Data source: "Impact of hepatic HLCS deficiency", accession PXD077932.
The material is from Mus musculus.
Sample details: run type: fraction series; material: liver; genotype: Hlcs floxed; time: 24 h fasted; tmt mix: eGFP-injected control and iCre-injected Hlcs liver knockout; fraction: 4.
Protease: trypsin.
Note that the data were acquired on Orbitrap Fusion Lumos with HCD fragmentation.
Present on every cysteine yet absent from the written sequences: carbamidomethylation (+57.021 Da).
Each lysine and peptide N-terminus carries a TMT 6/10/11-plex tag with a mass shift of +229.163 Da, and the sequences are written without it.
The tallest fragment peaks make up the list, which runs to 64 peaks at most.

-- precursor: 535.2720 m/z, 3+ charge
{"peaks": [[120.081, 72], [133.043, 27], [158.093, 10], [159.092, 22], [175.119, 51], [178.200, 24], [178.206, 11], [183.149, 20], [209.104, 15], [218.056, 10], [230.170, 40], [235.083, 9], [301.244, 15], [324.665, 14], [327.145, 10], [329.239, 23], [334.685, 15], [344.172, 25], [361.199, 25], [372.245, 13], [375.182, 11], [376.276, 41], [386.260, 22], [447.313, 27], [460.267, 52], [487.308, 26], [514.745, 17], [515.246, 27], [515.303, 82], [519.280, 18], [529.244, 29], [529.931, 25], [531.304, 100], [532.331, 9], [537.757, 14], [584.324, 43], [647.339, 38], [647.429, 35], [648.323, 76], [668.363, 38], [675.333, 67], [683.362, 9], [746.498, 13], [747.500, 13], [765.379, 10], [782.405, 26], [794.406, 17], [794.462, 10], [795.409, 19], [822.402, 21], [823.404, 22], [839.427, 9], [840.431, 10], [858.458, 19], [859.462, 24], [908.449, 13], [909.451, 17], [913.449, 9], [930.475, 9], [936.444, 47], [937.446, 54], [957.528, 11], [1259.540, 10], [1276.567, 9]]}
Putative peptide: VGECFNHAVWR (99%)
Mods: only the fixed ones; Chemical formula: C69[13C]4H107N20[15N]O18S; Intensity explained: 58%; Source protein: Phosphatidylinositol-3-phosphatase SAC1 (Sacm1l, Q9EP69); Neutral mass: 1602.794 Da
Fragment matches: y1 +R = 175.119 | y2 +W = 361.199 | y3 +V = 460.267 | y4 +A = 531.304 | y5 +H = 668.363 | y5++ = 334.685 | y6 +N = 782.405 | b1 +V = 329.239 | b2 +G = 386.260 | b3 +E = 515.303 | b4 +C = 675.333 | b5 +F = 822.402 | b6 +N = 936.444 | y1-NH3 = 158.093 | y2-NH3 = 344.172 | y6-NH3 = 765.379 | a1 = 301.244 | a3 = 487.308 | a4 = 647.339 | a5 = 794.406 | a6 = 908.449 | int. HA = 209.104 | imm(F) = 120.081 | imm(C(cam)) = 133.043 | imm(W) = 159.092 | tag ion = 230.170 | b6 isotope = 937.446